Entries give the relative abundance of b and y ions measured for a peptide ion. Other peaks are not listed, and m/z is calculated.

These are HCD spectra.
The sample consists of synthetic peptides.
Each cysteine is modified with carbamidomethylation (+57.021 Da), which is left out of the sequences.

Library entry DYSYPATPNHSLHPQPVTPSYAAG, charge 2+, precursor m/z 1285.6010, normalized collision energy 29
279.098; I=21 [b2],
366.130; I=35 [b3],
565.262; I=84 [y6],
666.309; I=33 [y7],
798.330; I=13 [b7],
854.889; I=17 [b15++],
862.430; I=55 [y9],
886.939; I=15 [y17++],
937.463; I=14 [y18++],
952.950; I=18 [b17++],
1003.474; I=19 [b18++],
1021.508; I=100 [y20++],
1087.542; I=47 [y11],
1095.516; I=16 [b20++],
1103.040; I=20 [y21++],
1177.048; I=15 [b21++],
1212.566; I=23 [b22++],
1224.601; I=8 [y12],
1228.088; I=12 [y23++],
1233.517; I=6 [b11],
1248.085; I=24 [b23++],
1346.601; I=10 [b12],
1483.660; I=21 [b13]

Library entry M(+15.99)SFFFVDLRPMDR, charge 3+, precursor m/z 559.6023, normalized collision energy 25
175.119; I=10 [y1],
235.075; I=26 [b2],
382.143; I=16 [b3],
394.216; I=68 [y6++],
451.729; I=12 [y7++],
501.263; I=27 [y8++],
574.798; I=54 [y9++],
648.332; I=100 [y10++],
721.866; I=76 [y11++],
765.382; I=28 [y12++]

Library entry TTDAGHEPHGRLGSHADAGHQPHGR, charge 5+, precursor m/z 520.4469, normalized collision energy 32
203.103; I=27 [b2],
232.140; I=9 [y2],
233.630; I=16 [y4++],
366.188; I=6 [y6++],
369.199; I=9 [y3],
430.218; I=23 [y8++],
466.252; I=100 [y4],
487.731; I=10 [y9++],
523.250; I=13 [y10++],
594.311; I=17 [y5],
597.295; I=13 [y17+++],
629.646; I=52 [y18+++],
668.972; I=9 [b20+++],
672.660; I=15 [y19+++],
712.290; I=10 [b7],
718.346; I=6 [y20+++],
934.425; I=6 [b19++]

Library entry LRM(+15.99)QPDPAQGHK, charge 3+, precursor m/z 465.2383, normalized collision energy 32
147.113; I=9 [y1],
270.192; I=6 [b2],
273.147; I=14 [b4++],
284.172; I=8 [y2],
319.174; I=46 [y6++],
321.673; I=5 [b5++],
341.193; I=8 [y3],
379.187; I=21 [b6++],
417.228; I=7 [b3],
425.214; I=2 [y8++],
427.713; I=5 [b7++],
463.232; I=9 [b8++],
469.252; I=18 [y4],
540.289; I=15 [y5],
545.286; I=71 [b4],
637.342; I=100 [y6],
640.812; I=3 [y11++],
752.369; I=7 [y7],
757.366; I=26 [b6]

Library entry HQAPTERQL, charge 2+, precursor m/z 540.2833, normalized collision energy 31
132.102; I=1 [y1],
260.160; I=1 [y2],
266.125; I=46 [b2],
268.135; I=1 [b5++],
337.162; I=13 [b3],
372.206; I=7 [y6++],
410.707; I=3 [b7++],
416.262; I=6 [y3],
471.754; I=1 [y8++],
474.736; I=2 [b8++],
535.262; I=1 [b5],
545.304; I=2 [y4],
646.352; I=3 [y5],
664.305; I=1 [b6],
743.405; I=60 [y6],
814.442; I=100 [y7],
942.500; I=48 [y8]

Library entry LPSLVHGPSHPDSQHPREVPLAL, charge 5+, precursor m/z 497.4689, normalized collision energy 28
132.102; I=62 [y1],
203.139; I=26 [y2],
211.144; I=8 [b2],
298.176; I=5 [b3],
324.197; I=1 [b6++],
411.260; I=2 [b4],
510.329; I=3 [b5],
513.280; I=5 [b10++],
580.333; I=1 [y10++],
614.983; I=2 [b17+++],
619.320; I=4 [b12++],
657.998; I=17 [b18+++],
658.670; I=10 [y18+++],
691.020; I=100 [b19+++],
691.692; I=94 [y19+++],
704.409; I=1 [b7],
723.371; I=22 [b20+++],
726.865; I=2 [b14++],
729.387; I=2 [y20+++],
761.066; I=16 [b21+++],
795.395; I=3 [b15++],
921.972; I=2 [b17++],
986.493; I=1 [b18++],
987.501; I=1 [y18++],
1025.553; I=4 [b10],
1036.027; I=5 [b19++],
1037.035; I=3 [y19++],
1084.553; I=1 [b20++]

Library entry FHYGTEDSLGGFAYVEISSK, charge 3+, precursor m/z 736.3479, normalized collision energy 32
147.113; I=10 [y1],
234.145; I=17 [y2],
285.135; I=38 [b2],
321.177; I=63 [y3],
368.158; I=2 [b6++],
413.221; I=4 [y7++],
425.672; I=3 [b7++],
434.261; I=44 [y4],
448.198; I=24 [b3],
469.188; I=9 [b8++],
505.219; I=5 [b4],
525.730; I=1 [b9++],
554.241; I=4 [b10++],
563.304; I=62 [y5],
582.751; I=5 [b11++],
606.267; I=10 [b5],
656.286; I=2 [b12++],
662.372; I=73 [y6],
691.804; I=2 [b13++],
735.310; I=13 [b6],
825.435; I=100 [y7],
850.337; I=23 [b7],
896.472; I=80 [y8],
937.369; I=55 [b8],
1043.541; I=15 [y9],
1050.453; I=13 [b9],
1100.562; I=21 [y10],
1107.474; I=11 [b10],
1157.584; I=54 [y11],
1164.496; I=44 [b11],
1270.668; I=3 [y12],
1311.564; I=7 [b12],
1382.601; I=10 [b13]

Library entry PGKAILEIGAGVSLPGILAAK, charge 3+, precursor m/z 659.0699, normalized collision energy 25
147.113; I=2 [y1],
218.150; I=2 [y2],
283.176; I=1 [b3],
289.187; I=3 [y3],
335.218; I=25 [y7++],
391.760; I=3 [y8++],
402.271; I=4 [y4],
411.758; I=2 [b8++],
435.276; I=1 [y9++],
440.269; I=3 [b9++],
467.298; I=1 [b5],
475.787; I=8 [b10++],
484.811; I=2 [y10++],
504.298; I=22 [b11++],
515.355; I=1 [y5],
548.840; I=1 [y12++],
553.832; I=22 [b12++],
572.377; I=3 [y6],
577.351; I=1 [y13++],
580.382; I=2 [b6],
597.348; I=21 [b13++],
633.893; I=1 [y14++],
653.890; I=8 [b14++],
669.429; I=100 [y7],
702.417; I=1 [b15++],
709.424; I=9 [b7],
730.927; I=1 [b16++],
782.513; I=15 [y8],
822.508; I=7 [b8],
844.011; I=1 [b18++],
869.545; I=66 [y9],
879.530; I=6 [b9],
968.614; I=5 [y10],
1007.588; I=18 [b11],
1025.635; I=12 [y11],
1096.672; I=1 [y12],
1106.657; I=4 [b12],
1153.694; I=3 [y13],
1193.689; I=4 [b13],
1306.773; I=3 [b14]

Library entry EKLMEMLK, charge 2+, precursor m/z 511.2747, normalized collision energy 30
147.113; I=25 [y1],
258.145; I=5 [b2],
260.197; I=14 [y2],
371.229; I=10 [b3],
382.706; I=1 [y6++],
391.237; I=16 [y3],
446.753; I=15 [y7++],
502.269; I=100 [b4],
520.280; I=24 [y4],
631.312; I=1 [b5],
651.320; I=48 [y5],
762.352; I=2 [b6],
764.404; I=81 [y6],
875.437; I=2 [b7],
892.499; I=2 [y7]

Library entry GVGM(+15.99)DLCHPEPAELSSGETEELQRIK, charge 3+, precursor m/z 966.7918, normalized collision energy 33
147.113; I=25 [y1],
157.097; I=30 [b2],
214.119; I=35 [b3],
416.298; I=22 [y3],
508.790; I=42 [y8++],
544.357; I=30 [y4],
601.822; I=38 [y10++],
645.338; I=26 [y11++],
657.441; I=48 [y5],
688.854; I=54 [y12++],
705.295; I=21 [b13++],
786.483; I=56 [y6],
886.355; I=39 [b8],
1007.010; I=27 [y18++],
1016.573; I=79 [y8],
1112.450; I=35 [b10],
1145.616; I=29 [y9],
1202.638; I=100 [y10],
1289.670; I=93 [y11],
1376.702; I=99 [y12]

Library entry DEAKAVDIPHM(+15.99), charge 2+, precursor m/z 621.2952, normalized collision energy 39
166.053; I=9 [y1],
245.077; I=52 [b2],
303.112; I=35 [y2],
316.114; I=9 [b3],
365.174; I=1 [b7++],
400.165; I=100 [y3],
444.209; I=5 [b4],
463.742; I=4 [y8++],
470.243; I=1 [b9++],
499.260; I=2 [y9++],
513.249; I=8 [y4],
515.246; I=16 [b5],
538.772; I=2 [b10++],
614.314; I=9 [b6],
628.276; I=5 [y5],
727.344; I=7 [y6],
729.341; I=16 [b7],
798.381; I=11 [y7],
842.425; I=11 [b8],
926.476; I=2 [y8],
939.478; I=1 [b9],
997.514; I=1 [y9]

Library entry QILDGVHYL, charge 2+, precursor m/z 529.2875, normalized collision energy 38
132.102; I=7 [y1],
242.150; I=16 [b2],
295.165; I=37 [y2],
355.234; I=3 [b3],
432.224; I=100 [y3],
463.740; I=5 [b8++],
531.293; I=5 [y4],
588.314; I=35 [y5],
703.341; I=42 [y6],
816.425; I=25 [y7],
929.509; I=2 [y8]

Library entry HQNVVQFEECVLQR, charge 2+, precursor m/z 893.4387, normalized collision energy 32
175.119; I=24 [y1],
266.125; I=81 [b2],
303.178; I=7 [y2],
380.168; I=25 [b3],
416.262; I=10 [y3],
479.236; I=63 [b4],
578.305; I=17 [b5],
675.361; I=17 [y5],
706.363; I=14 [b6],
804.403; I=23 [y6],
933.446; I=25 [y7],
982.474; I=7 [b8],
1080.514; I=51 [y8],
1208.573; I=64 [y9],
1307.641; I=71 [y10],
1406.710; I=24 [y11],
1520.753; I=100 [y12],
1611.758; I=10 [b13],
1648.811; I=15 [y13]